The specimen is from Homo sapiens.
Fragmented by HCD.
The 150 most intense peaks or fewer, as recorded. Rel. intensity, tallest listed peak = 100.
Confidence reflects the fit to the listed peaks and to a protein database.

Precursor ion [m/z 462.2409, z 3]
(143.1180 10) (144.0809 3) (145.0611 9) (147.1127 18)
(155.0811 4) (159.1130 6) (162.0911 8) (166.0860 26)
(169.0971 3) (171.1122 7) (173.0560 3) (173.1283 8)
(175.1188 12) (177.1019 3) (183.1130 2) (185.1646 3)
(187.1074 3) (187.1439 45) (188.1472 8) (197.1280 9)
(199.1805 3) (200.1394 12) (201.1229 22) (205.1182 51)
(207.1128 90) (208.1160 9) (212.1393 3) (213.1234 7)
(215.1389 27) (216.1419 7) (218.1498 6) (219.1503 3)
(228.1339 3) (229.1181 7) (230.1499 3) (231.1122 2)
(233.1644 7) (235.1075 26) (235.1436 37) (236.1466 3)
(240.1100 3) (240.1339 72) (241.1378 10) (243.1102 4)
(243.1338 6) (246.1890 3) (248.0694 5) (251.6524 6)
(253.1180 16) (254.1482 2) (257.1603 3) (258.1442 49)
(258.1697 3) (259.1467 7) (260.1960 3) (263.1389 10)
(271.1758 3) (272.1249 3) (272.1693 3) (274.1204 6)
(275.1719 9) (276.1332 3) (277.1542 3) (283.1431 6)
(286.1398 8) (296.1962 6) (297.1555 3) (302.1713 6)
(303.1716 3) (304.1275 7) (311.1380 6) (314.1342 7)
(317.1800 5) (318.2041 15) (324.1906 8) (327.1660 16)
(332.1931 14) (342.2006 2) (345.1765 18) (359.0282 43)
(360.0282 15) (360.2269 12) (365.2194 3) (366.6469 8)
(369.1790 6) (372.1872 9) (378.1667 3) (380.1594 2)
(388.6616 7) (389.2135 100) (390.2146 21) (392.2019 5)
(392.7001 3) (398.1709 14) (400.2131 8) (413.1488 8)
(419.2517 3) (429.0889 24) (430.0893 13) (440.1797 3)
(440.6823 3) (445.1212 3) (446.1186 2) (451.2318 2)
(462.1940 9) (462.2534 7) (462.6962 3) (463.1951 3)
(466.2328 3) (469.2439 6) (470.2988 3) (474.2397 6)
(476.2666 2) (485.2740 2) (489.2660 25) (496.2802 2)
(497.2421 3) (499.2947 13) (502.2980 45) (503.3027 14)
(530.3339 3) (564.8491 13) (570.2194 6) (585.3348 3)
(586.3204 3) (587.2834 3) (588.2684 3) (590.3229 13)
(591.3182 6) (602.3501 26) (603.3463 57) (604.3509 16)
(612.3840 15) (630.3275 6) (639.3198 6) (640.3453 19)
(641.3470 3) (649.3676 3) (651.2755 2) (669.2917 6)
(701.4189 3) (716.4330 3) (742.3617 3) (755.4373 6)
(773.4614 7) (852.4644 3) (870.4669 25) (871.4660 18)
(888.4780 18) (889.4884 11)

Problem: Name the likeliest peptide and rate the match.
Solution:
1. SFYVN[+0.9840]GLTLGGQK (99%)

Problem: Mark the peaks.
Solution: 147.1127 is y1; 207.1128 is a2; 208.1160 is a2 isotope; 228.1339 is internal LGG; 235.1075 is b2; 243.1102 is internal GGQ; 251.6524 is y5++; 257.1603 is y2-H2O; 258.1442 is y2-NH3; 259.1467 is y2-NH3 isotope; 272.1249 is internal VN[+0.9840]G; 275.1719 is y2; 286.1398 is internal N[+0.9840]GL; 332.1931 is y3; 372.1872 is y4-NH3; 378.1667 is internal YVN[+0.9840]; 380.1594 is b3-H2O; 389.2135 is y4; 390.2146 is y4 isotope; 398.1709 is b3; 469.2439 is a4; 485.2740 is y5-NH3; 497.2421 is b4; 502.2980 is y5; 503.3027 is y5 isotope; 585.3348 is y6-H2O; 586.3204 is y6-NH3; 603.3463 is y6; 604.3509 is y6 isotope; 651.2755 is b6-H2O; 669.2917 is b6; 716.4330 is y7; 755.4373 is y8-H2O; 870.4669 is y9-H2O; 871.4660 is y9-H2O isotope; 888.4780 is y9; 889.4884 is y9 isotope

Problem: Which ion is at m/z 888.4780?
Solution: What appears at m/z 888.4780 is y9, namely the last 9 residues (NGLTLGGQK), charge 1+.